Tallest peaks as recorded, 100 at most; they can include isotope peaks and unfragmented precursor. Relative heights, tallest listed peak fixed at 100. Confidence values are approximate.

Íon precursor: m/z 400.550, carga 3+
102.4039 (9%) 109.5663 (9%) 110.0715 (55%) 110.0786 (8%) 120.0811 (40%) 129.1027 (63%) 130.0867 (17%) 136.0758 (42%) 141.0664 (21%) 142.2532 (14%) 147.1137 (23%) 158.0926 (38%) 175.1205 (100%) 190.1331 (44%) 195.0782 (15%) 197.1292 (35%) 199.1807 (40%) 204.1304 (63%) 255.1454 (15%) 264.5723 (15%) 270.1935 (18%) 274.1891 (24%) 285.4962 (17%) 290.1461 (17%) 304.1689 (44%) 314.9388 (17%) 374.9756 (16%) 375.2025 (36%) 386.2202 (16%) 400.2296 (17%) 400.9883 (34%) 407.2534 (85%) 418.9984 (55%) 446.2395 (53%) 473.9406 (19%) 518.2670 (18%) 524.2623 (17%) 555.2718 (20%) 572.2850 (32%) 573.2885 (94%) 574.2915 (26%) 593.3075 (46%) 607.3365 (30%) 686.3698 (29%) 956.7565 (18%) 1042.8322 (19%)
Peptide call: RLHAEFAAER
Certainty: confident, 99%
PTMs: none
Theoretical neutral mass: 1198.6207 Da
Explained intensity: 41%
Bond coverage: 6 of 9
Protein's organism: Homo sapiens
Neutral mass: 1198.628 Da
Stretches of unproven order: R1-L2, A4-E5, A8-E9
Annotation:
y1 175.12
b3 407.25
b3^2 204.13
imm H 110.07
y4 446.24
y5 593.31
b5^2 304.17
imm F 120.08
y1-NH3 158.09
y3 375.20
b5 607.34
b2 270.19

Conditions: Sampled organism(s): Homo sapiens. Digestion enzyme: trypsin. How were the spectra acquired? On Orbitrap Fusion Lumos, using HCD.